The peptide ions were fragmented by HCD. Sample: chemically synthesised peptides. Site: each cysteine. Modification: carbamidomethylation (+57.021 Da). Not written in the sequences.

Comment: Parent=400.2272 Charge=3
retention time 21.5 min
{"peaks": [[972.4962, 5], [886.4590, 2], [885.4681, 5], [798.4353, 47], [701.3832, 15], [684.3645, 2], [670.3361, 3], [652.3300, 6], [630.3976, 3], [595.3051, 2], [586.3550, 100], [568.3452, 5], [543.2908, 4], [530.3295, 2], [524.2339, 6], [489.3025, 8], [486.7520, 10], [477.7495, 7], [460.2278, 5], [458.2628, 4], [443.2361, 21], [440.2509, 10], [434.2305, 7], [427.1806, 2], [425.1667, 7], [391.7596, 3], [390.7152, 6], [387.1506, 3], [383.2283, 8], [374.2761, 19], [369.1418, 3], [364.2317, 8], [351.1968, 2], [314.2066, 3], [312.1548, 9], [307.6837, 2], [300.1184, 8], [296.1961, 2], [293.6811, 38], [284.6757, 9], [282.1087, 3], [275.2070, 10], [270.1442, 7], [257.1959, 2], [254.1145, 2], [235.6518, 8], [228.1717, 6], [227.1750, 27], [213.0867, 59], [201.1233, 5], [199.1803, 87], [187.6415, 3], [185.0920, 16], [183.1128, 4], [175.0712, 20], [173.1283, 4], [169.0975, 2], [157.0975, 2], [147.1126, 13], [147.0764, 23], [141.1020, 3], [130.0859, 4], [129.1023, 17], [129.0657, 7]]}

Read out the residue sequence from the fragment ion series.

A neutral mass of 1197.660 Da follows from the precursor at m/z 400.2272 with charge 3+.

y fragments, read from the C-terminus, starting with one water and one proton (19.018):
y1 147.1126: +128.0948 = K
y2 275.2070: +128.0944 = K
y3 374.2761: +99.0691 = V
y4 489.3025: +115.0264 = D
y5 586.3550: +97.0525 = P
y6 701.3832: +115.0282 = D
y7 798.4353: +97.0521 = P
y8 885.4681: +87.0328 = S
y9 972.4962: +87.0281 = S
Mass difference, last y ion to MH+: 226.17 = a mass that would fit L/I + L/I

b series, read from the N-terminus, beginning at a proton (1.007):
b2 227.1750: +226.1677 = a mass that would fit L/I + L/I
b3 314.2066: +87.0316 = S

That gives <226.1677>SSPDPDVKK; these steps do not settle the rest.

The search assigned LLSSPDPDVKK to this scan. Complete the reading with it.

226.1677 = LL (calculated 226.168)
Its calculated mass is 1197.661 Da, and the precursor gives 1197.660.

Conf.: almost certain, 99%
Peaks accounted for:
129.1023,y1-18
130.0859,y1-17
147.0764,internal SS-28
147.1126,y1
157.0975,internal SP-28
173.1283,internal LS-28
175.0712,internal SS
183.1128,internal LS-18
185.0920,internal SP
187.6415,y3^2
199.1803,a2
201.1233,internal LS
213.0867,internal PD
227.1750,b2
228.1717,internal VK
257.1959,y2-18
275.2070,y2
282.1087,internal SPD-18
284.6757,y5-18^2
293.6811,y5^2
296.1961,b3-18
300.1184,internal SPD
312.1548,internal PDV
314.2066,b3
351.1968,y6^2
374.2761,y3
383.2283,b4-18
387.1506,internal SSPD
390.7152,y7-18^2
425.1667,internal PDPD
427.1806,internal DPDV
434.2305,y8-18^2
440.2509,internal PDVK
443.2361,y8^2
477.7495,y9-18^2
486.7520,y9^2
489.3025,y4
524.2339,internal PDPDV
543.2908,y10^2
568.3452,y5-18
586.3550,y5
595.3051,b6-18
652.3300,internal PDPDVK
701.3832,y6
798.4353,y7
885.4681,y8
972.4962,y9